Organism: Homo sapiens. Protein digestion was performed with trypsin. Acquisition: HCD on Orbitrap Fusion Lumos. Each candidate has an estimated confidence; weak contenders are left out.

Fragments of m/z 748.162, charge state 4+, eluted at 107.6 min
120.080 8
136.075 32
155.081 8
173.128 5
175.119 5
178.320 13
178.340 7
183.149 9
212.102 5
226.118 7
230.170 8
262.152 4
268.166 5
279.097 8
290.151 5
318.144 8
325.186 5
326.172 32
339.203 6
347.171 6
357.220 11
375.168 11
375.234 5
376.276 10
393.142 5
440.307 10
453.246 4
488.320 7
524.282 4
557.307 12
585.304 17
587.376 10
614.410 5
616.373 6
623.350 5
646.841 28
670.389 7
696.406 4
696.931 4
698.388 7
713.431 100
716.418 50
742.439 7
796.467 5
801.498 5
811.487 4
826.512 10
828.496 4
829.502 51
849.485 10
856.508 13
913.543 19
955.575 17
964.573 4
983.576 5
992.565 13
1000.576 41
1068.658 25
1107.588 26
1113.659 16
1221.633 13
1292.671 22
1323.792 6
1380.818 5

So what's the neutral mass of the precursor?
Neutral mass = 4 × (m/z − 1.00728) = 2988.619 Da.

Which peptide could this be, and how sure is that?
1) [TMT6plex]-PLFELYDNAPGYGPIISSLPQLLSR	confident

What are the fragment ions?
immonium F (120.08), immonium Y (136.08), int PG (155.08), y1 (175.12), int PQ (226.12), intact tag (230.17), y2 (262.15), int GPI (268.17), int YD (279.10), int PGY (318.14), int LPQ (339.20), y6^2 (357.22), int PGYG (375.17), y3 (375.23), int YDN (393.14), b2 (440.31), y4 (488.32), int PGYGPI (585.30), b3 (587.38), y5 (616.37), y6-NH3 (696.41), y6 (713.43), b4 (716.42), b5-H2O (811.49), y7 (826.51), b5 (829.50), y16^2 (849.49), y8 (913.54), a6 (964.57), b6 (992.57), y9 (1000.58), b7 (1107.59), y10 (1113.66), b8 (1221.63), b9 (1292.67), y12 (1323.79), y13 (1380.82)

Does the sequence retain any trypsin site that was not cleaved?
Missed sites: 0.

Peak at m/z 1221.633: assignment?
Peak at m/z 1221.633, assigned b8: the first 8 residues (PLFELYDN), charge 1+.

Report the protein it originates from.
Cleavage and polyadenylation specificity factor subunit 5 (NUDT21, O43809), residues 197 to 221.

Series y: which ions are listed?
y1, y2, y3, y4, y5, y6, y7, y8, y9, y10, y12, y13 and y16.